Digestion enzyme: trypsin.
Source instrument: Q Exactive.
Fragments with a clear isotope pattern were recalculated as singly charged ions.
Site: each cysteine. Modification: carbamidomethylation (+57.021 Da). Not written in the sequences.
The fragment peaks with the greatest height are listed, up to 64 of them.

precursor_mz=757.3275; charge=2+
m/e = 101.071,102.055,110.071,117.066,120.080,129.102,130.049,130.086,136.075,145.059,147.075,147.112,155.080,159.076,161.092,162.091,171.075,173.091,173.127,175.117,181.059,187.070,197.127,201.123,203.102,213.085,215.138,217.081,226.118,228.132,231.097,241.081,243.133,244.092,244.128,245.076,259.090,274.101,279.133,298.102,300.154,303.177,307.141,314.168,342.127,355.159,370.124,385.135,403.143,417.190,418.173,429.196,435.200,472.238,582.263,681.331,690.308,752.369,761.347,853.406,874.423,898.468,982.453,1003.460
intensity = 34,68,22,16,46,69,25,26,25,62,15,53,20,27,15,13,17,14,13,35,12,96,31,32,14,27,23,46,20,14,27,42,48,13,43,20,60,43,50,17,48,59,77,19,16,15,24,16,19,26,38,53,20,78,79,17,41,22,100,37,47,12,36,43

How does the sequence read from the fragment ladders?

Converting the precursor at m/z 757.3275 (2+) to neutral mass gives 1512.640 Da.

Start at 19.018 (water plus a proton) and follow the y series from the C-terminus:
y1 147.112: +128.094 = K
y2 307.141: +160.029 = C(+57.02)
y3 435.200: +128.059 = Q
y4 582.263: +147.063 = F
y5 681.331: +99.068 = V
y6 752.369: +71.038 = A
y7 853.406: +101.037 = T
y8 982.453: +129.047 = E
Gap between the last y ion and the whole peptide (MH+): 531.19 = an unassigned stretch

b-ion ladder, read starting at the N-terminus, from a single proton (1.007):
b2 145.059: +144.052 = a gap that fits G + S (order open)
b3 274.101: +129.042 = E
b4 403.143: +129.042 = E

From b 403.143, y 982.453 and the neutral mass: 129.06 = E

So far the sequence reads <144.052>EEEETAVFQCK, with masses in place of the unread parts.

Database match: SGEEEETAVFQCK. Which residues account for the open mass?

144.052 = SG (calculated 144.053)
Whole peptide: calculated 1512.640 Da, measured 1512.640.

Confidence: 99%
Matched peaks: [(147.11, "y1"), (307.14, "y2"), (435.20, "y3"), (582.26, "y4"), (681.33, "y5"), (752.37, "y6"), (853.41, "y7"), (982.45, "y8"), (145.06, "b2"), (274.10, "b3"), (403.14, "b4"), (129.10, "y1-H2O"), (130.09, "y1-NH3"), (417.19, "y3-H2O"), (418.17, "y3-NH3"), (385.14, "b4-H2O"), (117.07, "a2"), (101.07, "immonium Q"), (102.06, "immonium E"), (120.08, "immonium F")]